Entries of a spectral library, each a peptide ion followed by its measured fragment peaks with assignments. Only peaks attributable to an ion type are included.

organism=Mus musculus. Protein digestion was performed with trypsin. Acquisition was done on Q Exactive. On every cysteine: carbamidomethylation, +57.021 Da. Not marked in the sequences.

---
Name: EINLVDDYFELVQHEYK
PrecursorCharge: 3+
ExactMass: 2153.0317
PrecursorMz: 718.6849
x: [101.071,102.055,110.071,120.081,129.102,130.086,136.076,147.112,200.138,215.139,225.123,228.134,243.134,267.109,310.175,330.128,339.165,357.175,394.122,452.249,576.271,686.327,687.309,704.337,803.396,916.486,1045.535,1192.588,1585.696]
intensity: [0.113,0.260,0.234,0.588,0.504,0.055,0.696,0.156,0.254,1.000,0.181,0.250,0.199,0.053,0.189,0.151,0.542,0.153,0.121,0.056,0.140,0.060,0.063,0.188,0.194,0.178,0.204,0.179,0.068]
ann: ["immonium Q","a1+","immonium H","immonium F","y1-H2O+","y1-NH3+","immonium Y","y1+","IN-CO internal","a2+","b2-H2O+","IN internal","b2+","HE internal","y2+","VDD internal","b3-H2O+","b3+","DDY internal","b4-H2O+","y4+","y5-H2O+","y5-NH3+","y5+","y6+","y7+","y8+","y9+","y12+"]
Certainty: near certain, 99%

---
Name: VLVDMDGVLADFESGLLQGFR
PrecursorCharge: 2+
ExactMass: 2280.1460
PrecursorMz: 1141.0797
x: [104.052,120.080,175.119,185.165,213.159,328.185,379.207,419.123,620.349,730.340,877.486,1153.585,1268.614,1339.653,1452.746,1608.807]
intensity: [0.113,0.115,0.340,0.328,0.584,0.151,0.123,0.094,0.145,0.302,0.418,0.417,0.625,0.787,1.000,0.279]
ann: ["immonium M","immonium F","y1+","a2+","b2+","LVD internal","y3+","DMDG internal","y5+","b7+","y8+","y10+","y11+","y12+","y13+","y15+"]
Certainty: near certain, 99%

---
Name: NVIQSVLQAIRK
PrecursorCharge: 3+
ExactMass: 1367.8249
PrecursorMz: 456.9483
x: [101.070,186.123,214.117,487.336,512.817,513.310,578.359,615.393,728.473,827.539,914.574]
intensity: [0.088,1.000,0.250,0.201,0.149,0.164,0.081,0.263,0.306,0.125,0.380]
ann: ["immonium Q","a2+","b2+","y4+","y9-H2O++","y9-NH3++","y10++","y5+","y6+","y7+","y8+"]
Certainty: near certain, 99%

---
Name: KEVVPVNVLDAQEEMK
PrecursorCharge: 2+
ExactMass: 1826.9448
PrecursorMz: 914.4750
x: [101.070,101.107,102.055,129.102,130.085,147.112,240.132,241.115,258.144,278.151,311.170,339.200,357.212,410.237,438.270,456.278,735.328,1372.667]
intensity: [0.188,0.045,0.049,0.723,0.147,0.192,0.228,0.045,0.252,0.148,0.070,0.158,0.320,0.147,0.072,0.519,0.283,1.000]
ann: ["immonium Q","a1+","immonium E","y1-H2O+","y1-NH3+","y1+","b2-H2O+","b2-NH3+","b2+","y2+","PVN internal","b3-H2O+","b3+","VPVN internal","b4-H2O+","b4+","y6+","y12+"]
Certainty: very likely, 90%